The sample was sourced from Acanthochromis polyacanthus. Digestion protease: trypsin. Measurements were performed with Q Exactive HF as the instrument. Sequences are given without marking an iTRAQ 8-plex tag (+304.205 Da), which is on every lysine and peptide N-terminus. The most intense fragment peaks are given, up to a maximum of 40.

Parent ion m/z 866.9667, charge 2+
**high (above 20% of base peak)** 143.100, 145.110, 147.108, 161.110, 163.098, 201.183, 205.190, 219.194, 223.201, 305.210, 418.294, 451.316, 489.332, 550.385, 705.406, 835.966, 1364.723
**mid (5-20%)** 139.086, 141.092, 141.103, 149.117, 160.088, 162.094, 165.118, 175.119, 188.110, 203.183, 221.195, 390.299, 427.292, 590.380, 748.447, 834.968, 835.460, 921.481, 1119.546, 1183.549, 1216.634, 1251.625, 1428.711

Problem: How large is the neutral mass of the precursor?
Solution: Neutral mass: 1731.919 Da; formula: (m/z − 1.00728) × 2.

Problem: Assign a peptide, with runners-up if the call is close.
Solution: {"LATDTDM[Oxidation]DVK": "almost certain, 99%"}

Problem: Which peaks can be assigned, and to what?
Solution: 418.294 [b1], 451.316 [y1], 550.385 [y2], 305.210 [cleaved tag], 489.332 [b2], 705.406 [b4], 1119.546 [b8-CH4SO], 921.481 [b6], 834.968 [prec-CH4SO^2+], 748.447 [y4-CH4SO], 390.299 [a1], 1251.625 [y9-CH4SO], 1183.549 [b8], 590.380 [b3]

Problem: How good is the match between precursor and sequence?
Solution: Error +0.8 ppm vs. calculated m/z 866.9660.

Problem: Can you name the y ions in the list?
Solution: y1 and y2.

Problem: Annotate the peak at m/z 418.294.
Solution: The m/z 418.294 peak is b1, meaning the first residue (L), charge 1+.

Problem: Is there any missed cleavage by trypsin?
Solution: Zero.